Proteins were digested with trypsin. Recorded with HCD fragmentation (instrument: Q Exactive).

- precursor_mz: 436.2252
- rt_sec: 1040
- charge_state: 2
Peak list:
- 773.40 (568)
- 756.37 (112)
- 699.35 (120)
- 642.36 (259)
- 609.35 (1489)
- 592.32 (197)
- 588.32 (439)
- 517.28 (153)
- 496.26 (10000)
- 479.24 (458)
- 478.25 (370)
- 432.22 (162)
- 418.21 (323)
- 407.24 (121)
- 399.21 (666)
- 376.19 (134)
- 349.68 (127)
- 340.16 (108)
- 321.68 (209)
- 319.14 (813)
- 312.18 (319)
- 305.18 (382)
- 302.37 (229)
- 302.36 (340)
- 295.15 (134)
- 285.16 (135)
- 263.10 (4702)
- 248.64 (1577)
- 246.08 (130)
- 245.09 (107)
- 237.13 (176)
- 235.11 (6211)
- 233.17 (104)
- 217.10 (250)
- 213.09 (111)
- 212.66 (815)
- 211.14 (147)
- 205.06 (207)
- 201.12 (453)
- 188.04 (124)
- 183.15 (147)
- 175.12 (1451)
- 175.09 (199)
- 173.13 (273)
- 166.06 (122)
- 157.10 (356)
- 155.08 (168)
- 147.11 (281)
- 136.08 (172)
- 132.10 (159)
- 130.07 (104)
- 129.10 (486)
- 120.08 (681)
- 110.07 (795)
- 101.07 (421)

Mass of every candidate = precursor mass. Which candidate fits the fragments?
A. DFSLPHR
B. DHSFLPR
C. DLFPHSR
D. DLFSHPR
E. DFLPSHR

DFLPSHR, candidate E. Looking at matched b and y ions, we get 5 for A, 1 for B, 5 for C, 4 for D and 9 for E.

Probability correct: 95%
Explained peaks: 496.26 = y4+; 235.11 = a2+; 263.10 = b2+; 248.64 = y4++; 609.35 = y5+; 175.12 = y1+; 110.07 = imm(H); 120.08 = imm(F); 399.21 = y3+; 479.24 = y4-NH3+; 305.18 = y5++; 478.25 = y4-H2O+; 312.18 = y2+; 592.32 = y5-NH3+; 183.15 = internal-LP-CO; 211.14 = internal-LP; 295.15 = y2-NH3+; 376.19 = b3+; 340.16 = b6-H2O++; 245.09 = b2-H2O+